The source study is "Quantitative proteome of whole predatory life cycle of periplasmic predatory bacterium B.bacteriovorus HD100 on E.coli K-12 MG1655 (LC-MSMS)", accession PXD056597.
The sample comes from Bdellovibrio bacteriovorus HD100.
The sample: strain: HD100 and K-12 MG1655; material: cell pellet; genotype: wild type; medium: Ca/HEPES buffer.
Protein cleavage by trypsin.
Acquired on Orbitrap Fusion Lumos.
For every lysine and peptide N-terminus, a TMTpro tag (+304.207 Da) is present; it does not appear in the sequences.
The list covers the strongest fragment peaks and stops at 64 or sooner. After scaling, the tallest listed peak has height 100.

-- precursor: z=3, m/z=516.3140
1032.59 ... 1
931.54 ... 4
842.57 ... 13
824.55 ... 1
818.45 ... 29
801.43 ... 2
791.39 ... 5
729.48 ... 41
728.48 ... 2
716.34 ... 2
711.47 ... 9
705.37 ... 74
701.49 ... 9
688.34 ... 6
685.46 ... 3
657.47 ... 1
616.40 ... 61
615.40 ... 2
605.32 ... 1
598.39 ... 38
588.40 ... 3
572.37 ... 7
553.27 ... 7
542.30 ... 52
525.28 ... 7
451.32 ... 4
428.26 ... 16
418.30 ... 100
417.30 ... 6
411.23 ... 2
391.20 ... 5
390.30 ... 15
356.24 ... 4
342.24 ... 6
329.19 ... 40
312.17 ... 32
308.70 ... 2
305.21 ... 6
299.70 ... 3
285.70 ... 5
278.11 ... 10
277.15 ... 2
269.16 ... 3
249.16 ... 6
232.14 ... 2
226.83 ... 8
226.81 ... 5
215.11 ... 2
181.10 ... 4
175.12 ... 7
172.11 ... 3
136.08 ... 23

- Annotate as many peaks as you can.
  136.08 imm(Y)
175.12 y1
215.11 y2-17
232.14 y2
249.16 int. LY-28
277.15 int. LY
278.11 int. YN
305.21 whole tag
312.17 y3-17
329.19 y3
390.30 a1
391.20 int. LYN
411.23 y4-17
418.30 b1
428.26 y4
525.28 y5-17
542.30 y5
588.40 a3
598.39 b3-18
616.40 b3
688.34 y6-17
701.49 a4
705.37 y6
711.47 b4-18
729.48 b4
801.43 y7-17
818.45 y7
824.55 b5-18
842.57 b5
931.54 y8
1032.59 y9

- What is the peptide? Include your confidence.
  {"IPTILYNVPGR": "very likely, 95%"}